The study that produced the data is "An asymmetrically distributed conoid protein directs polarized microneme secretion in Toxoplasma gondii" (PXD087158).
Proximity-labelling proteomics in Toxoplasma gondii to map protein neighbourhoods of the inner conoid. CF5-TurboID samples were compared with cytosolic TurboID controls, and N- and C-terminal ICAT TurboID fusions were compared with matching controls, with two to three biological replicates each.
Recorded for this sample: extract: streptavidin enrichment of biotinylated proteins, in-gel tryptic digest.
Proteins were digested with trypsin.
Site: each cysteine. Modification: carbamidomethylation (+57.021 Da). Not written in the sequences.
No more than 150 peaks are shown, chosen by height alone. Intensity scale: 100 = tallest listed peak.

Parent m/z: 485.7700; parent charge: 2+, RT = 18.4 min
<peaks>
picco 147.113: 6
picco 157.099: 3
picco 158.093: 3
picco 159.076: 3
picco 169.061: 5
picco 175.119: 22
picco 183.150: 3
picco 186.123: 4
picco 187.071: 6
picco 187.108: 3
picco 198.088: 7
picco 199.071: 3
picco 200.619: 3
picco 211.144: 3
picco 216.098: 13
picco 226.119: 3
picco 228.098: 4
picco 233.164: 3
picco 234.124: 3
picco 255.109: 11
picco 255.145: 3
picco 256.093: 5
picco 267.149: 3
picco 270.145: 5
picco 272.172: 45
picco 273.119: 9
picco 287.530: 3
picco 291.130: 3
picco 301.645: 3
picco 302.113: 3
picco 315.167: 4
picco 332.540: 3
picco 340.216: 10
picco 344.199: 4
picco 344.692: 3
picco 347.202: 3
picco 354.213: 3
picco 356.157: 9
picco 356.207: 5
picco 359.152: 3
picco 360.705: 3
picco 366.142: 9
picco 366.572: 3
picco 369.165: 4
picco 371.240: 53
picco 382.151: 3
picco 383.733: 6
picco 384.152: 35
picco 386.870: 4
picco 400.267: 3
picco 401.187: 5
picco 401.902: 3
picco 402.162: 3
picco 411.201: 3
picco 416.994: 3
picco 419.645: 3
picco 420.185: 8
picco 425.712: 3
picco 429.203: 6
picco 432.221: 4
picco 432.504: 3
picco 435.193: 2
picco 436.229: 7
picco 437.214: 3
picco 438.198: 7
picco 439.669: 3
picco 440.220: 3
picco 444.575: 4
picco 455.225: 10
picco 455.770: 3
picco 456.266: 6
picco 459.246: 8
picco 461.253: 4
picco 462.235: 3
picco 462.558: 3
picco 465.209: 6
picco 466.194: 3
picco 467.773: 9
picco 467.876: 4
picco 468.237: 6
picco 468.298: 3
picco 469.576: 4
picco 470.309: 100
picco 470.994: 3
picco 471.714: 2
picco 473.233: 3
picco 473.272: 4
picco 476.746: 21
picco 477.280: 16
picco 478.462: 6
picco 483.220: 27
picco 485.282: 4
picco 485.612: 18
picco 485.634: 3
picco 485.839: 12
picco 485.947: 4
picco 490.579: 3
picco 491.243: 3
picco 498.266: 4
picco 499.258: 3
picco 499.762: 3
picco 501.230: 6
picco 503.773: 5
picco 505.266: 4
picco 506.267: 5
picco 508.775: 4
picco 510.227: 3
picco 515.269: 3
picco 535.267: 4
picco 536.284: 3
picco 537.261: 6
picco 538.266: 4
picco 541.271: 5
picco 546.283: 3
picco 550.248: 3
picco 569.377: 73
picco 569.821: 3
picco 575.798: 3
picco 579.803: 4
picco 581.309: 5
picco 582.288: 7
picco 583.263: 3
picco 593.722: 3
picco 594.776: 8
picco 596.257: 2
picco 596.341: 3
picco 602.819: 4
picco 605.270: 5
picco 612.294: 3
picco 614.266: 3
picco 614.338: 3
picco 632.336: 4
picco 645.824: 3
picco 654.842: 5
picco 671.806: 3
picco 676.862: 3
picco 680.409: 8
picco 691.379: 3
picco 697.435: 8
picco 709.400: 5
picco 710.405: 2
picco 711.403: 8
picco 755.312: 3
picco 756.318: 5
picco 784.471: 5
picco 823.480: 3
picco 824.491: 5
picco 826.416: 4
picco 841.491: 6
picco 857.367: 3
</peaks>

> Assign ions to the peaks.
175.119 → y1
272.172 → y2
371.240 → y3
470.309 → y4
569.377 → y5
697.435 → y6
784.471 → y7
841.491 → y8
187.071 → b2
402.162 → b4
501.230 → b5
158.093 → y1-NH3
255.145 → y2-NH3
354.213 → y3-NH3
680.409 → y6-NH3
383.733 → y7-H2O(2+)
823.480 → y8-H2O
169.061 → b2-H2O
256.093 → b3-H2O
384.152 → b4-H2O
483.220 → b5-H2O
582.288 → b6-H2O
159.076 → a2
473.233 → a5
198.088 → internal SQ-H2O
216.098 → internal SQ
255.109 → internal GSQ-H2O
273.119 → internal GSQ
315.167 → internal SQV

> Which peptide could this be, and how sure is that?
EGSQVVVPR, probability 0.99

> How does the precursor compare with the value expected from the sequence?
Theory gives m/z 485.7694; the error is then +1.1 ppm.